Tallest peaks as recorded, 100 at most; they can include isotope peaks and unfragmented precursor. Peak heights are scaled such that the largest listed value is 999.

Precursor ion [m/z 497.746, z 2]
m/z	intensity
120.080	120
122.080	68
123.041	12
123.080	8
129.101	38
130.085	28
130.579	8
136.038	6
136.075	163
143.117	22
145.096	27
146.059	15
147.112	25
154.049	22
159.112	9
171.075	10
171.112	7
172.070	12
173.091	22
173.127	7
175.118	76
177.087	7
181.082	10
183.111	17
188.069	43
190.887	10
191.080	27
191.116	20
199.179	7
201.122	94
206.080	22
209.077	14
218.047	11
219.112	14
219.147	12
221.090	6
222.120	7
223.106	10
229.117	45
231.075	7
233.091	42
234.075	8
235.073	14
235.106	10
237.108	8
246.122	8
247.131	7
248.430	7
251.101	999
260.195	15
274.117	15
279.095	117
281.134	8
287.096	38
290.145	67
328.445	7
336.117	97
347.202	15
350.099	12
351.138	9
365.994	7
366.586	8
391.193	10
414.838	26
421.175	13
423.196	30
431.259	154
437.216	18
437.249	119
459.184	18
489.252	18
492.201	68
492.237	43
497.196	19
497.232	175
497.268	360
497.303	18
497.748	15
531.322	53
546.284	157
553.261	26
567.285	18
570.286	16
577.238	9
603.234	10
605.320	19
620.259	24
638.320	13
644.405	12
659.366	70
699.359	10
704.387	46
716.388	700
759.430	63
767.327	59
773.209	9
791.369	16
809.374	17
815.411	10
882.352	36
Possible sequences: {"DYGLDGNLK": 0.99}
Mods: none | Calculated monoisotopic mass: 993.4767 Da | Explained intensity: 55% | Cleavages seen: 6 of 8 | Observed mass: 993.477 Da | Order taken from the database: D1-Y2, G6-N7
Peak identities:
  147.112 y1
  260.195 y2
  431.259 y4
  546.284 y5
  659.366 y6
  716.388 y7
  279.095 b2
  336.117 b3
  129.101 y1-H2O
  130.085 y1-NH3
  699.359 y7-NH3
  603.234 b6-H2O
  251.101 a2
  143.117 int GL-CO
  171.112 int GL
  172.070 int GN
  201.122 int LD-CO
  221.090 int YG
  229.117 int LD
  287.096 int DGN
  136.075 imm Y

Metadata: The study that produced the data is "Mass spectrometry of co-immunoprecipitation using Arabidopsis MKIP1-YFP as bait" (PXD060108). The sample derives from Arabidopsis thaliana. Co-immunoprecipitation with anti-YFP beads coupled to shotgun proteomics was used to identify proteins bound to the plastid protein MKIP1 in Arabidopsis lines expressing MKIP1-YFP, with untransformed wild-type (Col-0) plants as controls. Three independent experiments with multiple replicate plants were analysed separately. Sample conditions: strain: Col-0; extract: anti-YFP co-immunoprecipitate. Protease used: trypsin. Acquisition instrument: Q Exactive. Processing: isotope clusters collapsed and converted to charge 1; other peaks left as measured.